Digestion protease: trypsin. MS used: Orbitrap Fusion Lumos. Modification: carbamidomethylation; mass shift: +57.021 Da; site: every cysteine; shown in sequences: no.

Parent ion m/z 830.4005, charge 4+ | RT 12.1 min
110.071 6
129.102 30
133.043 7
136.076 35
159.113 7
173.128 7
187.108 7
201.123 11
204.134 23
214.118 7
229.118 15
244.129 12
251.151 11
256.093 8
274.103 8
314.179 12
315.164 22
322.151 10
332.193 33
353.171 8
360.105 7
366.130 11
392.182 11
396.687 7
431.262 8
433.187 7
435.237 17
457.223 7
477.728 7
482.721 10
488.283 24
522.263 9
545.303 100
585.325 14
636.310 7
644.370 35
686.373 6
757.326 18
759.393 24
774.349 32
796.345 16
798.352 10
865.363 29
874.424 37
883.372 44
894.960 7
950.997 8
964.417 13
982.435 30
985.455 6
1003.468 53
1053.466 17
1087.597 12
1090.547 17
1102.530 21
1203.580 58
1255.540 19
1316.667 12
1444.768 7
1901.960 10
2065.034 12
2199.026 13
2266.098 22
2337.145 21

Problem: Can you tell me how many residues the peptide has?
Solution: Residues: 31.

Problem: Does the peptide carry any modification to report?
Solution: No, none.

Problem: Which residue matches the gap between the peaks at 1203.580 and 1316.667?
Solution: The gap equals 113.087 and corresponds to leucine or isoleucine (L/I), which has a residue mass of 113.084.

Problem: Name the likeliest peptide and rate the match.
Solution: SPHISNCSVASDYLDLDKITVEDDVGGVQGK, probability 0.99

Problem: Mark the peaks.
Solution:
y6: 545.303
y12: 1203.580
y10: 1003.468
b8: 883.372
y9: 874.424
y7: 644.370
immonium Y: 136.076
y3: 332.193
b9: 982.435
y1-H2O: 129.102
b8-H2O: 865.363
y5: 488.283
y8: 759.393
y2: 204.134
y21: 2266.098
y3-NH3: 315.164
y11: 1102.530
y22: 2337.145
b12: 1255.540
b10: 1053.466
b4: 435.237
b7: 796.345
int(LD): 229.118
b9-H2O: 964.417
b20-H2O: 2199.026
y13: 1316.667
int(DK): 244.129
y7-NH3(2+): 314.179
int(HI): 251.151
int(SDY): 366.130
int(DYL): 392.182
int(IS): 201.123
b3: 322.151
b9-H2O(2+): 482.721
b5: 522.263
y18(2+): 950.997
int(ASD): 274.103
int(ASD-H2O): 256.093
y4: 431.262
y14: 1444.768
b6: 636.310
y2-NH3: 187.108
int(EDD): 360.105
b8-H2O(2+): 433.187
immonium C(cam): 133.043
int(IS-CO): 173.128
int(VGG): 214.118
immonium H: 110.071
y10-H2O: 985.455

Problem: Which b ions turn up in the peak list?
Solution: b3, b4, b5, b6, b7, b8, b9, b10 and b12.

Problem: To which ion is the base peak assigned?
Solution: The signal at m/z 545.303 corresponds to y6, namely the last 6 residues (GGVQGK), charge 1+.